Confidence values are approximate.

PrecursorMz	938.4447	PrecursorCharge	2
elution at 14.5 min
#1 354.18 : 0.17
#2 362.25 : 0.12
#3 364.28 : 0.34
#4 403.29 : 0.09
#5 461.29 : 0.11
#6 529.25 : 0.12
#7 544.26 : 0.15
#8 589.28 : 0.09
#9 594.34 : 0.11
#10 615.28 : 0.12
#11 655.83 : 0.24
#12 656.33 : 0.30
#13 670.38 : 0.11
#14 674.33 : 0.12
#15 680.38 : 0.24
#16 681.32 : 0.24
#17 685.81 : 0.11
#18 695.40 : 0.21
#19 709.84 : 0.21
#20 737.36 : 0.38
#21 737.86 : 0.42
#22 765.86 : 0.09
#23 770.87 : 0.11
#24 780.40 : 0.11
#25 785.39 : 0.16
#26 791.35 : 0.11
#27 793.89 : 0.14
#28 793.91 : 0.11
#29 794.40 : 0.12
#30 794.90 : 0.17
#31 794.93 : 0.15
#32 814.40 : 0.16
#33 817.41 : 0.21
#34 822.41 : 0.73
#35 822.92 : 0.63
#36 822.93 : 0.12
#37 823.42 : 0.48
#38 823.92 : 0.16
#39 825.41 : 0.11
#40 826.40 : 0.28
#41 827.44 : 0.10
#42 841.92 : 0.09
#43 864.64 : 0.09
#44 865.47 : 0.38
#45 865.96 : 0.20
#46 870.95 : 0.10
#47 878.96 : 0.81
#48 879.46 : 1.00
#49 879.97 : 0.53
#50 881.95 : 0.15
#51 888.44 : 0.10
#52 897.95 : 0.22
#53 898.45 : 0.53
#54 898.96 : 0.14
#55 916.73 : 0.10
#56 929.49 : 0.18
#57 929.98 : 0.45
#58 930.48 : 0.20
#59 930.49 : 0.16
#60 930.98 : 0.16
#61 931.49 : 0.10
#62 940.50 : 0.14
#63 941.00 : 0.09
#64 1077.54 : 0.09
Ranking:
1. LIHNDSSYNHEYLGIT (99%)
Modified residues: none; Molecular formula: C83H122N22O28; Explained intensity: 25%; Bonds covered: 9 of 15; Neutral mass: 1874.875 Da; Order taken from the database: N4-S6, S7-Y8, N9-H10, E11-Y12, L13-G14
Peak annotations: 878.96: b15^2 | 822.41: b14^2 | 737.36: b12^2 | 364.28: b3 | 680.38: b6 | 695.40: y6 | 930.48: b8 | 814.40: y7-H2O | 881.95: y15^2 | 461.29: b4-NH3 | 825.41: y14^2 | 403.29: y4

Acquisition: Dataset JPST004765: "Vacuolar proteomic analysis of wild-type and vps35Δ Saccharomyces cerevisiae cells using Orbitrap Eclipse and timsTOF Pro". The sample under study is from Saccharomyces cerevisiae. Recorded for this sample: strain: BY4741; material: isolated vacuoles; genotype: wild type; time: stationary phase. Enzyme used for proteolysis: trypsin. Low-resolution MS/MS; allow 0.5 m/z on fragment masses.